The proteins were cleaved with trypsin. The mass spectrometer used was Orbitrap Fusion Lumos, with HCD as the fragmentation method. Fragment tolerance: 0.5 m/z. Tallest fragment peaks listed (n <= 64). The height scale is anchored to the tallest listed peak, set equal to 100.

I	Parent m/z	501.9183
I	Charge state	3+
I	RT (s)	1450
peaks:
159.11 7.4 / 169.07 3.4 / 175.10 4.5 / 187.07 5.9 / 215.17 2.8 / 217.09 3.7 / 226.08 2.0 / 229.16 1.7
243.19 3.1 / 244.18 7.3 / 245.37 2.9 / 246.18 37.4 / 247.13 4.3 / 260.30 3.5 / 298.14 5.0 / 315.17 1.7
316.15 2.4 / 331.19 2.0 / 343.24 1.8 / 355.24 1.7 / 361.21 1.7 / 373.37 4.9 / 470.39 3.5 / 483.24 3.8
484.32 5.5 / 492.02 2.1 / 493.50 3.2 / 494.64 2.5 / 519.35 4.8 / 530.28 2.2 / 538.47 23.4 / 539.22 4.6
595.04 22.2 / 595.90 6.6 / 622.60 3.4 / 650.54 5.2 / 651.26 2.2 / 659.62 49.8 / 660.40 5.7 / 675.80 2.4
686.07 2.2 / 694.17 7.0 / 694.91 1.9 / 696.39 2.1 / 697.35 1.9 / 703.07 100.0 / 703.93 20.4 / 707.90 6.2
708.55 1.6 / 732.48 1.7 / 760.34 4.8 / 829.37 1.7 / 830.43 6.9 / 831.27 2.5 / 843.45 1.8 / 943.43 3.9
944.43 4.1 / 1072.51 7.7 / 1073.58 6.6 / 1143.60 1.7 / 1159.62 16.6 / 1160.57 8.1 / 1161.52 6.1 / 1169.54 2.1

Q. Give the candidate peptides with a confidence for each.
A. VSEISQDRVEDAR - almost certain, 99%

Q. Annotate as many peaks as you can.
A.
159.11,a(2)
169.07,b(2)-H2O
175.10,y(1)
187.07,b(2)
246.18,y(2)
298.14,b(3)-H2O
316.15,b(3)
373.37,y(6)++
538.47,y(9)++
595.04,y(10)++
659.62,y(11)++
703.07,y(12)++
1143.60,b(10)

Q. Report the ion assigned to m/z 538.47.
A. The ion y(9)++ accounts for m/z 538.47: the last 9 residues (SQDRVEDAR), charge 2+.

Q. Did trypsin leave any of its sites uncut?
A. 1 altogether: after R8.

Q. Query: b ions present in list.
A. b2, b3 and b10.

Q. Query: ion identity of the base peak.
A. m/z 703.07 represents y(12)++, namely the last 12 residues (SEISQDRVEDAR), charge 2+.